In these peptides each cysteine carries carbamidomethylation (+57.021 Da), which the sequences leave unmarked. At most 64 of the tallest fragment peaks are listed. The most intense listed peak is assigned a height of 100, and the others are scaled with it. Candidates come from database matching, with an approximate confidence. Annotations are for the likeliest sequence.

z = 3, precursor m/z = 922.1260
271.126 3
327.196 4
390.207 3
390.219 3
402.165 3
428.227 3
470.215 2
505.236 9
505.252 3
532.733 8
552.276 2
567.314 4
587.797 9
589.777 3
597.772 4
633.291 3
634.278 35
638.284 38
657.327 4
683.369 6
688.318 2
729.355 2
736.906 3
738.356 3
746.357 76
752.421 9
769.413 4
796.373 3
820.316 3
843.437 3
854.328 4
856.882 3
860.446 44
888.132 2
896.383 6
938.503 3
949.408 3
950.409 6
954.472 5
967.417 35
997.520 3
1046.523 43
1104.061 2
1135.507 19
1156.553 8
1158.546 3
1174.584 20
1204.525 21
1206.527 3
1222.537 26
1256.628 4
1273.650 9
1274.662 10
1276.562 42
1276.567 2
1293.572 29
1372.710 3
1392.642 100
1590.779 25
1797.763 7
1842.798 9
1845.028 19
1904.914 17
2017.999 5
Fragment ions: {"y4+": 390.207, "internal-QWL": 428.227, "y5+": 505.236, "y10++": 587.797, "y6+": 634.278, "y7-H2O+": 729.355, "y8+": 860.446, "b8+": 896.383, "b9-H2O+": 949.408, "b9+": 967.417, "y9+": 1046.523, "b11+": 1135.507, "y10+": 1174.584, "b12-H2O+": 1204.525, "b12+": 1222.537, "y11-NH3+": 1256.628, "y11+": 1273.650, "y11+ M+1": 1274.662, "b13+": 1293.572, "y12+": 1372.710, "b14+": 1392.642, "b16+": 1590.779, "b18+": 1904.914, "b19+": 2017.999}
Best candidate: LPCSYTSSAPASAVVVQWLIEDSGAR (confidence 0.98)
Mods: only the fixed ones; Intensity explained: 60%; Backbone bonds with an ion: 14 of 25; Protein match: Basal cell adhesion molecule isoform X1 (bcam, A0A6P6R5Z5); Location: 45-70; Observed mass: 2763.356 Da

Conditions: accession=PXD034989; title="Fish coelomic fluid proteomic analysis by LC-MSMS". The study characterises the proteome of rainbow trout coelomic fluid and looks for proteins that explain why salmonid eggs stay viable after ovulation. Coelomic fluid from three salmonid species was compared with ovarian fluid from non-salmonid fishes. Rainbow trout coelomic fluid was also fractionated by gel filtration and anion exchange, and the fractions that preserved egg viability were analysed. Protease: trypsin. For these measurements the instrument was timsTOF Pro.